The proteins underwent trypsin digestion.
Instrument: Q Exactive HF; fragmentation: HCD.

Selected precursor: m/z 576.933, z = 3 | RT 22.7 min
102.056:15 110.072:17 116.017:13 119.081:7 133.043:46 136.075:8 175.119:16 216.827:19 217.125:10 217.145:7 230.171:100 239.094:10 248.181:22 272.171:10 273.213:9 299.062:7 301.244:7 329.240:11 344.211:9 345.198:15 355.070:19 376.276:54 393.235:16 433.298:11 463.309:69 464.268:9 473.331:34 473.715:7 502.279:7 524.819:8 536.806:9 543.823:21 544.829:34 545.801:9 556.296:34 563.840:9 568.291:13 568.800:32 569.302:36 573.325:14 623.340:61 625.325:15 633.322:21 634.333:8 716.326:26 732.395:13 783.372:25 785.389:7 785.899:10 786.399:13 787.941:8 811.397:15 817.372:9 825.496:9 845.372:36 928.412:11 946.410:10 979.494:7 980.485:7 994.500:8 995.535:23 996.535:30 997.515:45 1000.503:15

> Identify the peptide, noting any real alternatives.
1) (tmt)-YYC(cam)ETC(cam)C(cam)SK(tmt) [firm]

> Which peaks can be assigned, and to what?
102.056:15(imm. E) 110.072:17(none) 116.017:13(none) 119.081:7(none) 133.043:46(imm. C(cam)) 136.075:8(imm. Y) 175.119:16(none) 216.827:19(none) 217.125:10(none) 217.145:7(none) 230.171:100(cleaved tag) 239.094:10(none) 248.181:22(none) 272.171:10(none) 273.213:9(none) 299.062:7(none) 301.244:7(none) 329.240:11(none) 344.211:9(none) 345.198:15(none) 355.070:19(none) 376.276:54(y1) 393.235:16(b1) 433.298:11(none) 463.309:69(y2) 464.268:9(none) 473.331:34(none) 473.715:7(none) 502.279:7(none) 524.819:8(none) 536.806:9(none) 543.823:21(none) 544.829:34(none) 545.801:9(none) 556.296:34(b2) 563.840:9(none) 568.291:13(none) 568.800:32(none) 569.302:36(none) 573.325:14(none) 623.340:61(y3) 625.325:15(none) 633.322:21(none) 634.333:8(none) 716.326:26(b3) 732.395:13(none) 783.372:25(y4) 785.389:7(none) 785.899:10(none) 786.399:13(none) 787.941:8(none) 811.397:15(none) 817.372:9(a4) 825.496:9(none) 845.372:36(b4) 928.412:11(b5-18) 946.410:10(none) 979.494:7(none) 980.485:7(none) 994.500:8(none) 995.535:23(none) 996.535:30(none) 997.515:45(none) 1000.503:15(none)